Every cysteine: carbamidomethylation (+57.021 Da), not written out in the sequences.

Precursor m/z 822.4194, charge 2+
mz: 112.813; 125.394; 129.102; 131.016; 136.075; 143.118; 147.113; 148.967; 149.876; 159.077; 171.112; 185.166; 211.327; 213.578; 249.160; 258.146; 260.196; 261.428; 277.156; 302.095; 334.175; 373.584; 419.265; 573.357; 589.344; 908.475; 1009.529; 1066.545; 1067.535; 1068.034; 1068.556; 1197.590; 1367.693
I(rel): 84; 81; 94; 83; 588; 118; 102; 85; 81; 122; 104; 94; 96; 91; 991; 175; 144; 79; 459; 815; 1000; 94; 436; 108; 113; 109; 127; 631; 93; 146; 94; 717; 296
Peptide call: YIGIMGTGYDVVDIK
Reliability: 0.99
PTMs: none | Elemental formula: C75H118N16O23S | Theoretical neutral mass: 1642.8276 Da | Precursor error: -2.1 ppm | Bond coverage: 9 of 14 | Source protein: Hydroxyacid dehydrogenase (BSQ49_11500, A0A3Q8CEN8) | Position in protein: 70-84 | Precursor neutral mass: 1642.824 Da
Annotation: 129.102 y1-18, 136.075 Imm-Y, 143.118 internal-IG-28, 147.113 y1, 159.077 internal-GT, 171.112 internal-IG, 249.160 a2, 260.196 y2, 277.156 b2, 334.175 b3, 573.357 y5, 908.475 y8, 1009.529 y9, 1066.545 y10, 1197.590 y11, 1367.693 y13

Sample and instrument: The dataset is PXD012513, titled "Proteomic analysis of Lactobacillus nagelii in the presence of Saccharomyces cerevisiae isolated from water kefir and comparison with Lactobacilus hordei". Experimental condition: organism: Liquorilactobacillus hordei; strain: TMW 1.1822; material: whole culture cells; treatment: none (single culture); time: 10 hour; medium: water kefir medium. Protein digestion was performed with trypsin. MS2 spectra: HCD, acquired on Q Exactive HF.